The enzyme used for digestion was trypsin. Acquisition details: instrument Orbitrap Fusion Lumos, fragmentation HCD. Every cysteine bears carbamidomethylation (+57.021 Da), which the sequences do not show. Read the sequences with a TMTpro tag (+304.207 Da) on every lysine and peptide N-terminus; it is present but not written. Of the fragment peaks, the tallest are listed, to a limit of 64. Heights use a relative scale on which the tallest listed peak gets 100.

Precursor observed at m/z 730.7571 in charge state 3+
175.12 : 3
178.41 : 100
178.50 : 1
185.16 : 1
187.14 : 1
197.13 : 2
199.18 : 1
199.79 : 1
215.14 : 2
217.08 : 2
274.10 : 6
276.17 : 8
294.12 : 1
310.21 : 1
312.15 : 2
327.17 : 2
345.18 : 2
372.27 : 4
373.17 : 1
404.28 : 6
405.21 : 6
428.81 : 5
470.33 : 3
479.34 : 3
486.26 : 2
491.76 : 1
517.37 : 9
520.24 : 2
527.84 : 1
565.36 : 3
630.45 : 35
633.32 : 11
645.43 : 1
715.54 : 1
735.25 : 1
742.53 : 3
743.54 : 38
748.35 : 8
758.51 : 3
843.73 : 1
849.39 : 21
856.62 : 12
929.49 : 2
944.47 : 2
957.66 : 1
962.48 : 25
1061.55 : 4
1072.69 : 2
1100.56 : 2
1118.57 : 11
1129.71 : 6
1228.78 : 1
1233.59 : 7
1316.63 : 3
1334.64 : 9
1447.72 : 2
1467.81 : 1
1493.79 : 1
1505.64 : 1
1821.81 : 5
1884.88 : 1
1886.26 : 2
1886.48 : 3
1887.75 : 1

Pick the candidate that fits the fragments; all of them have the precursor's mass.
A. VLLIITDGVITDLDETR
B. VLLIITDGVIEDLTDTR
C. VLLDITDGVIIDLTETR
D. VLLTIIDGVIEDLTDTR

A, that is, VLLIITDGVITDLDETR.

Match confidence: 99%
Fragment annotation: 175.12 is y1, 276.17 is y2, 405.21 is y3, 520.24 is y4, 633.32 is y5, 748.35 is y6, 849.39 is y7, 962.48 is y8, 1061.55 is y9, 1118.57 is y10, 1233.59 is y11, 1334.64 is y12, 1447.72 is y13, 404.28 is b1, 517.37 is b2, 630.45 is b3, 743.54 is b4, 856.62 is b5, 957.66 is b6, 1072.69 is b7, 1129.71 is b8, 1228.78 is b9, 944.47 is y8-H2O, 1100.56 is y10-H2O, 1316.63 is y12-H2O, 715.54 is a4, 187.14 is int IT-CO, 197.13 is int IT-H2O, 215.14 is int IT, 217.08 is int TD, 274.10 is int TDG, 373.17 is int TDGV